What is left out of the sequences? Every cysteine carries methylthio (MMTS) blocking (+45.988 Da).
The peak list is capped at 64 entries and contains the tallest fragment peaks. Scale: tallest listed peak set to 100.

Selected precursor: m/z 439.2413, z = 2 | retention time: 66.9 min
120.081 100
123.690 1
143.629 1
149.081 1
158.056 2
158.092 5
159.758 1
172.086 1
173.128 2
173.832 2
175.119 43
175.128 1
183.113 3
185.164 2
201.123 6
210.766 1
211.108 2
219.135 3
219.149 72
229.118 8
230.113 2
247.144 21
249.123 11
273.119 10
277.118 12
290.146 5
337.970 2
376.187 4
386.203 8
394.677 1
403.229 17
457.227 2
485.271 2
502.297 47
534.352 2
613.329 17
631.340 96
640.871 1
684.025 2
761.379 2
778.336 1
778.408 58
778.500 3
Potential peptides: {"VFEVLDR": "confident"}
Molecular formula: C40H64N10O12 | Calculated monoisotopic mass: 876.4705 Da | Matched intensity: 94% | Cleavages seen: 6 of 6 | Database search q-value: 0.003 | Peptide ends: one end was not made by the enzyme | Order not fixed by the main ion series: none
Identified fragments: 120.081 [Imm-F], 158.092 [y1-NH3], 175.119 [y1], 201.123 [int(EV-CO)], 211.108 [int(EV-H2O)], 219.149 [a2], 229.118 [int(EV)], 247.144 [b2], 249.123 [int(FE-CO)], 273.119 [y2-NH3], 277.118 [int(FE)], 290.146 [y2], 376.187 [b3], 386.203 [y3-NH3], 403.229 [y3], 457.227 [int(EVLD)], 485.271 [y4-NH3], 502.297 [y4], 613.329 [y5-H2O], 631.340 [y5], 761.379 [y6-NH3], 778.408 [y6]

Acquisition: Organism: Marchantia polymorpha. The digestion used trypsin. These are HCD spectra acquired on Orbitrap Exploris 480.